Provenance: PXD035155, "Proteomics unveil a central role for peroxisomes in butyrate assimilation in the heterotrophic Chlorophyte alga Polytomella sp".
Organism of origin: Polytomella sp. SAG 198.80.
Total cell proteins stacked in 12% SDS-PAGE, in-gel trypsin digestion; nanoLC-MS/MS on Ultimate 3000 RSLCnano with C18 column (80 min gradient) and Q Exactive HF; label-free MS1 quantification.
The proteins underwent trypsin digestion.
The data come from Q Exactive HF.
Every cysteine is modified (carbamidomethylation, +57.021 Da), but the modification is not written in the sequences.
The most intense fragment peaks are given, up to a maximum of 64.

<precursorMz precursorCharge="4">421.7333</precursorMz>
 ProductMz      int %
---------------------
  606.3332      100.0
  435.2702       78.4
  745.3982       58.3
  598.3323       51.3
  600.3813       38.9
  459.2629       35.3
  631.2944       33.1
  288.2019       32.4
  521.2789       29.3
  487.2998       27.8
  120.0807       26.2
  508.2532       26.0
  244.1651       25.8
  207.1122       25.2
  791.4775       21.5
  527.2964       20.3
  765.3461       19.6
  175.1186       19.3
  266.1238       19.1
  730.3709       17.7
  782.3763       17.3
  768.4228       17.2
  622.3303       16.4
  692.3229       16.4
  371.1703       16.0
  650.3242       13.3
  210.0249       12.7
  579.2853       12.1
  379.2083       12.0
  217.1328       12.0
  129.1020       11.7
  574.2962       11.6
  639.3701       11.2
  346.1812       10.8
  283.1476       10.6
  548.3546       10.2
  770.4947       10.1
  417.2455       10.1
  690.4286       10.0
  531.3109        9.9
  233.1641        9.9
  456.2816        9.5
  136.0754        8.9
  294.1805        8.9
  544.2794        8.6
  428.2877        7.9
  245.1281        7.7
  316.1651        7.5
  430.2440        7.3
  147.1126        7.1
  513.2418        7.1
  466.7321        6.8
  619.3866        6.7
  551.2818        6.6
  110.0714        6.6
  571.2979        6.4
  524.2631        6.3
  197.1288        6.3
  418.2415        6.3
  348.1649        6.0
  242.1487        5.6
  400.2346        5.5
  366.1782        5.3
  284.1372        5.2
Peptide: AGHIEAADKTAALFLR, 0.99
PTMs: none; Monoisotopic mass: 1682.9104 Da; Precursor mass error: -3.7 ppm; Intensity explained: 30%; Residues the ladder does not order: A1-H3
Fragment assignments:
y1 175.1186
y2 288.2019
y3 435.2702
y4 548.3546
y5 619.3866
y6 690.4286
y7 791.4775
b3 266.1238
b4 379.2083
b5 508.2532
b6 579.2853
b7 650.3242
b8 765.3461
y3-NH3 418.2415
b11-H2O 2+ 524.2631
a7 622.3303
imm. H 110.0714
imm. F 120.0807